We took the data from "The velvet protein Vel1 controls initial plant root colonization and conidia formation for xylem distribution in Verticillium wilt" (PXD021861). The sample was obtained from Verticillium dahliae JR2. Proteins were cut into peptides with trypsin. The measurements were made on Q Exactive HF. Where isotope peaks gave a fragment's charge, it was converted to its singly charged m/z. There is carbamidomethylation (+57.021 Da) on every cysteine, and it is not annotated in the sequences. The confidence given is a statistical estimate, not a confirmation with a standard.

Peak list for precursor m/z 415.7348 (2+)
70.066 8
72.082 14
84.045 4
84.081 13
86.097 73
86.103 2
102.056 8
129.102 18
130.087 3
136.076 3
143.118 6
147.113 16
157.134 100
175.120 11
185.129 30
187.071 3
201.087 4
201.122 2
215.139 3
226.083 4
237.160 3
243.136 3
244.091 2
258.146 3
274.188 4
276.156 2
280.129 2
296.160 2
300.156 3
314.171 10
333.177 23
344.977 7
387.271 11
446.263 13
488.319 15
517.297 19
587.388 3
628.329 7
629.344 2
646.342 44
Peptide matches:
- ALEALGEK	0.99
Mods: none
Elemental formula: C36H63N9O13
Error: +0.6 ppm
Cleavages seen: 6 of 7
Annotation: {"147.113": "y1 +K", "276.156": "y2 +E", "333.177": "y3 +G", "446.263": "y4 +L", "517.297": "y5 +A", "646.342": "y6 +E", "185.129": "b2 +AL", "314.171": "b3 +E", "129.102": "y1-H2O", "130.087": "y1-NH3", "258.146": "y2-H2O", "628.329": "y6-H2O", "296.160": "b3-H2O", "157.134": "a2", "187.071": "internal GE", "201.087": "internal EA", "215.139": "internal LE-CO", "243.136": "internal LE", "300.156": "internal LGE", "84.045": "imm. E-H2O", "84.081": "imm. K-NH3", "86.097": "imm. L/I", "102.056": "imm. E"}